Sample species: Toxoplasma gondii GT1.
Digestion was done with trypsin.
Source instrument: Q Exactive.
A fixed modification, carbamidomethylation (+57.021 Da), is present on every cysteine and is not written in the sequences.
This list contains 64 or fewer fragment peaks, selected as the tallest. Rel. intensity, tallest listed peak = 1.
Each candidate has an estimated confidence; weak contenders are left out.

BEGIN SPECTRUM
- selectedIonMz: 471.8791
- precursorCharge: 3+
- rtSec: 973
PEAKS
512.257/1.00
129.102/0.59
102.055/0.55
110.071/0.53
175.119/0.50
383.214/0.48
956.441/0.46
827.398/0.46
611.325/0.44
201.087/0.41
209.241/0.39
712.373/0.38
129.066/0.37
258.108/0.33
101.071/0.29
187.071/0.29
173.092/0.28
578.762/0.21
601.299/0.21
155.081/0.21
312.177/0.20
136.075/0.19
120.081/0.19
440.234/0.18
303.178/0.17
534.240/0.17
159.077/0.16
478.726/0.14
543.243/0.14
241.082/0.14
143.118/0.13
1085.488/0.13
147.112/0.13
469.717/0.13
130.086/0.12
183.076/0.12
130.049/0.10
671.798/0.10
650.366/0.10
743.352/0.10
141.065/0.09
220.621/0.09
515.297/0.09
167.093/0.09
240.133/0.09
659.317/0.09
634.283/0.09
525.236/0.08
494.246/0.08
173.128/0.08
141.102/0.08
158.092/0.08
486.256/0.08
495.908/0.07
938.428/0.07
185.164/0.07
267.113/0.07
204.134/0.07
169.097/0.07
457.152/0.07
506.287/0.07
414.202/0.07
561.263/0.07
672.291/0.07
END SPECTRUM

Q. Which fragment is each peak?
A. {"101.071": "a2", "102.055": "imm. E", "110.071": "imm. H", "129.066": "b2", "158.092": "y1-NH3", "159.077": "int GE-CO", "173.092": "int EA-CO", "175.119": "y1", "183.076": "int EA-H2O", "187.071": "int GE", "201.087": "int EA", "258.108": "b3", "312.177": "y2", "383.214": "y3", "414.202": "y7(2+)", "469.717": "y8-H2O(2+)", "478.726": "y8(2+)", "494.246": "y4-H2O", "512.257": "y4", "534.240": "y9-H2O(2+)", "543.243": "y9(2+)", "578.762": "y10(2+)", "611.325": "y5", "634.283": "y11-H2O(2+)", "671.798": "y12(2+)", "712.373": "y6", "827.398": "y7", "938.428": "y8-H2O", "956.441": "y8", "1085.488": "y9"}

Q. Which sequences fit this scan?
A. AGEAEEDTVEAHR
P(correct): 99%

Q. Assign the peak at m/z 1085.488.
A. m/z 1085.488 corresponds to y9, i.e. the last 9 residues (EEDTVEAHR), charge 1+.

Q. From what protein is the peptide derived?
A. Uncharacterized protein (TGGT1_234560, S7WBI7), residues 299 to 311.